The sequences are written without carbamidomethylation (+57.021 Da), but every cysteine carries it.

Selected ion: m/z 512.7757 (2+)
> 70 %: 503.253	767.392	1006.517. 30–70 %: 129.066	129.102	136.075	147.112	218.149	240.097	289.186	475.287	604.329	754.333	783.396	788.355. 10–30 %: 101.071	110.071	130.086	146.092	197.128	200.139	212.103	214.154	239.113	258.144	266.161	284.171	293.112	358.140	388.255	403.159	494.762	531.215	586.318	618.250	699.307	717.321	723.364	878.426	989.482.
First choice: QLEQELHK
Probability: 90%
Formula: C44H73N13O15; Theoretical neutral mass: 1023.5349 Da; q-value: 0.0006; Precursor neutral mass: 1023.537 Da; Stretches of unproven order: Q1-L2, E3-L6
Marked peaks:
m/z 101.07: a1
m/z 110.07: imm(H)
m/z 129.10: y1-H2O
m/z 130.09: y1-NH3
m/z 147.11: y1
m/z 214.15: a2
m/z 266.16: y2-H2O
m/z 284.17: y2
m/z 723.36: b6-H2O
m/z 783.40: y6
m/z 878.43: b7

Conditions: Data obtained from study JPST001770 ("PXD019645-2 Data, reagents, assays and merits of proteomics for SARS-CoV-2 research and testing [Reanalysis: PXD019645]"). Digestion enzyme: trypsin. MS used: Orbitrap Fusion Lumos.